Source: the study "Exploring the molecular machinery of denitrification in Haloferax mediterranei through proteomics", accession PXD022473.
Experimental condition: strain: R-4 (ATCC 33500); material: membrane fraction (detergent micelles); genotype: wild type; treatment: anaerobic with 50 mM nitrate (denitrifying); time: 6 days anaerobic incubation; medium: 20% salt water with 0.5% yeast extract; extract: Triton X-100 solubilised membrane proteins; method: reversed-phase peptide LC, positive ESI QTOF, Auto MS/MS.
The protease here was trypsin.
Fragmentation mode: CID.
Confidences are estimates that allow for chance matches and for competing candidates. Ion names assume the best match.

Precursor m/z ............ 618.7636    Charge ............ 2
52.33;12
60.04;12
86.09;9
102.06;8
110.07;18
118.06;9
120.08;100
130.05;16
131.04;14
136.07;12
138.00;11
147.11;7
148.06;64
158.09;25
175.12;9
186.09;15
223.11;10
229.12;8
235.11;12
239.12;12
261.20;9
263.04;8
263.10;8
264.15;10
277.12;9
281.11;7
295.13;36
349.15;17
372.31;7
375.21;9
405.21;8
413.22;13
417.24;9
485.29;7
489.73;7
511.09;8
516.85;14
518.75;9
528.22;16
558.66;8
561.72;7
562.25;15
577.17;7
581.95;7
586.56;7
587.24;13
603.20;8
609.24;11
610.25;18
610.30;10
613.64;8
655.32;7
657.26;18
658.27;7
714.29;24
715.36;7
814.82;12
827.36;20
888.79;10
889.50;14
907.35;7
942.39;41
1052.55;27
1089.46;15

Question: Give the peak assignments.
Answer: 86.09 imm(L/I) | 102.06 imm(E) | 110.07 imm(H) | 120.08 imm(F) | 130.05 y1-H2O | 148.06 y1 | 229.12 LD internal | 239.12 a2 | 263.10 DF internal | 277.12 y2-H2O | 295.13 y2 | 528.22 b4 | 562.25 y5-H2O | 610.25 p-NH3++ | 657.26 b5 | 714.29 b6 | 827.36 b7 | 942.39 b8 | 1089.46 b9

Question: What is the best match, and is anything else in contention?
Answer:
  HENFEGLDFE (confidence 99%)

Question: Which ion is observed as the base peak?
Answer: The peak at m/z 120.08 belongs to imm(F), i.e. the immonium ion of phenylalanine.